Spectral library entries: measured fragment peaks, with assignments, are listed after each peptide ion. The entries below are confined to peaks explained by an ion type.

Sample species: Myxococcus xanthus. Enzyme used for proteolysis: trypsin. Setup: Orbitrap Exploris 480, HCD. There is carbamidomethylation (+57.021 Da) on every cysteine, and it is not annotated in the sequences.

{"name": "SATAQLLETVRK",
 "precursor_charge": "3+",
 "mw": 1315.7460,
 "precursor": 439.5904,
 "mz": [301.149,414.235,441.213,484.799,485.295,493.802,503.330,529.325,554.293,579.847,632.374,745.458,858.536,986.607],
 "intensity": [279,125,151,321,475,306,475,326,259,528,999,679,530,173],
 "ann": ["internal-TAQ","internal-TAQL","b5-H2O+","y8-H2O++","y8-NH3++","y8++","y4+","y9++","b6-H2O+","y10++","y5+","y6+","y7+","y8+"]}
Conf.: near certain, 99%

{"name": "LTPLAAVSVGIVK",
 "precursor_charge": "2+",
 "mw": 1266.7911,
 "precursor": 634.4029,
 "mz": [282.181,294.182,312.192,343.198,353.218,357.217,359.265,416.291,452.287,478.816,496.316,515.357,527.338,567.351,577.856,602.387,625.395,701.457,772.493,843.530,956.614,1053.667],
 "intensity": [262,46,16,15,151,20,23,64,89,16,22,55,999,20,82,229,51,230,393,877,258,383],
 "ann": ["internal-PLA","b3-H2O+","b3+","internal-VSVG","internal-PLAA","internal-AVSV","y3+","y4+","internal-PLAAV","y10++","b5+","y5+","y11++","b6+","y12++","y6+","precursor-H2O++","y7+","y8+","y9+","y10+","y11+"]}
Conf.: near certain, 99%

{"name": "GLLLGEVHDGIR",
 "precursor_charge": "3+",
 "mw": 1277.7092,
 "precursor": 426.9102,
 "mz": [253.094,284.197,299.160,300.156,345.224,348.694,399.224,404.209,409.185,432.718,441.726,460.254,489.262,498.267,554.809,597.310,696.380,825.426,882.443,995.525],
 "intensity": [28,234,336,160,271,209,33,91,66,42,999,223,46,820,170,437,289,75,463,43],
 "ann": ["internal-HD","b3+","y5++","internal-LGE","y3+","y6++","internal-LGEV","y7-H2O++","internal-VHDG","y8-H2O++","y8++","y4+","y9-H2O++","y9++","y10++","y5+","y6+","y7+","y8+","y9+"]}
Conf.: near certain, 99%

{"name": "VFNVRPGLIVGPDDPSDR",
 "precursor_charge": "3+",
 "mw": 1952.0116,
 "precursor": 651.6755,
 "mz": [270.110,401.171,429.683,442.268,474.231,498.801,589.259,616.375,704.283,801.335,853.944,855.523,858.352,883.516,927.476,957.427,968.609,996.599,1095.669,1152.693],
 "intensity": [73,487,213,194,999,122,221,171,150,377,349,124,659,490,160,249,204,608,224,158],
 "ann": ["internal-GPD","y7++","y8++","b8++","y4+","b9++","y5+","b12-H2O++","y6+","y7+","y16++","a8+","y8+","b8+","y17++","y9+","a9+","b9+","b10+","b11+"]}
Conf.: near certain, 99%